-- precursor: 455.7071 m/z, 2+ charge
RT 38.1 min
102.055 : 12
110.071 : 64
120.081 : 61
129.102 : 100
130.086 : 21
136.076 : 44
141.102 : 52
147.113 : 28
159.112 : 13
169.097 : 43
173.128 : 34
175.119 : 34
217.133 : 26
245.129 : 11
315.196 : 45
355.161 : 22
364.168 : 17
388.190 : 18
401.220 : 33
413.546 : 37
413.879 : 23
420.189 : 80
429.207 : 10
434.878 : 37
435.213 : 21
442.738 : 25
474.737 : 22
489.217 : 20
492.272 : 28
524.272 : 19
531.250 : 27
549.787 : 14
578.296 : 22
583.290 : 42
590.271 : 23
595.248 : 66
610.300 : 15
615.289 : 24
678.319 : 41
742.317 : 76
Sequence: APFGSM(+15.99)ER (firm, 99%)
Mods: oxidation on M6
Molecular formula: C38H59N11O13S
Explained intensity: 38%
Fragment matches:
420.19 y7++
742.32 y6+
595.25 y5+
120.08 immonium F
141.10 a2+
169.10 b2+
678.32 y6-CH4SO+
175.12 y1+
531.25 y5-CH4SO+
388.19 y7-CH4SO++
102.06 immonium E

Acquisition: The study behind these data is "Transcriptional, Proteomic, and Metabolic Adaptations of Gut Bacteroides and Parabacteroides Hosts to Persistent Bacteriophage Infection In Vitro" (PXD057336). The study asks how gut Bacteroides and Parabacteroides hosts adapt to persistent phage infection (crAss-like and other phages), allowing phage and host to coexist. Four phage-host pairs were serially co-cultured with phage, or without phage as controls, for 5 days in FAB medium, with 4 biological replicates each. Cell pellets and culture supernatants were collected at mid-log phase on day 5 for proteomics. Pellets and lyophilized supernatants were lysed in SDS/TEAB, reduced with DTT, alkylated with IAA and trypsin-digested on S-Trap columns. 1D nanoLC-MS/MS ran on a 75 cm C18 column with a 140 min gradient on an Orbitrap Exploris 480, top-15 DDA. Proteolysis: trypsin. For these measurements the instrument was Orbitrap Exploris 480 and fragmentation was done by HCD.